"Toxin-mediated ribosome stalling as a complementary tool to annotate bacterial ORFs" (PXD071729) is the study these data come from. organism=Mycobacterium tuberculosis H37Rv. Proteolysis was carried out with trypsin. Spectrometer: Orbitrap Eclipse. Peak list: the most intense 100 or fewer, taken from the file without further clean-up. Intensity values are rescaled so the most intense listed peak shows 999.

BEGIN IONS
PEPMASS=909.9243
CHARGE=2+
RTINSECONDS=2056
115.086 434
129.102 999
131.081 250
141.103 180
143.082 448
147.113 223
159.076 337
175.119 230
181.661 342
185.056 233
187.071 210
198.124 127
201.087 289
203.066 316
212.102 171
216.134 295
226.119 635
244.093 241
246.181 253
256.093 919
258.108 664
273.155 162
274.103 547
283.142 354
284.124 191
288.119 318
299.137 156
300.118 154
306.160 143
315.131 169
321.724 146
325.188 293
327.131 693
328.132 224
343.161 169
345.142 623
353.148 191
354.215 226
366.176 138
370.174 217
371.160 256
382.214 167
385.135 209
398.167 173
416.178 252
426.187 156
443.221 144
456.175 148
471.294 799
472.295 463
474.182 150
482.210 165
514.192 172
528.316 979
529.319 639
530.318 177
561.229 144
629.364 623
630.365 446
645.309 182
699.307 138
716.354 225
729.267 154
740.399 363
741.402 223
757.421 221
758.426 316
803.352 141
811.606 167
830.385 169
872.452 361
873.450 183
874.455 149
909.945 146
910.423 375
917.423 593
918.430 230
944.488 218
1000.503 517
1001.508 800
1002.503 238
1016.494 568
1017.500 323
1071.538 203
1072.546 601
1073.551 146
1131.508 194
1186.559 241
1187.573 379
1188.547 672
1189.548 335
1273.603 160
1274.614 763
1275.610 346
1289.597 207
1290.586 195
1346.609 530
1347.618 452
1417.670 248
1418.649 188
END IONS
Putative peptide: SKGEAGTGDVSNATTHMR (0.99)
Modifications: none | Elemental formula: C71H119N25O29S | Precursor error: +0.8 ppm | Bond coverage: 15 of 17 | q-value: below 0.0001 | Organism: Mycobacterium tuberculosis
Fragment matches: 175.119 [y1]; 306.160 [y2]; 443.221 [y3]; 645.309 [y5]; 716.354 [y6]; 830.385 [y7]; 917.423 [y8]; 1016.494 [y9]; 1131.508 [y10]; 1188.547 [y11]; 1289.597 [y12]; 1346.609 [y13]; 1417.670 [y14]; 216.134 [b2]; 273.155 [b3]; 803.352 [b9]; 426.187 [y3-17]; 198.124 [b2-18]; 918.430 [y8 isotope]; 1017.500 [y9 isotope]; 1189.548 [y11 isotope]; 1347.618 [y13 isotope]
Apparently also in the isolation window: AADSAESDAGADQTGPQVK [z=2] - 143.082 [b2]; 147.113 [y1]; 246.181 [y2]; 258.108 [b3]; 345.142 [b4]; 416.178 [b5]; 471.294 [y4]; 528.316 [y5]; 629.364 [y6]; 757.421 [y7]; 872.452 [y8]; 1000.503 [y10]; 1071.538 [y11]; 1273.603 [y13]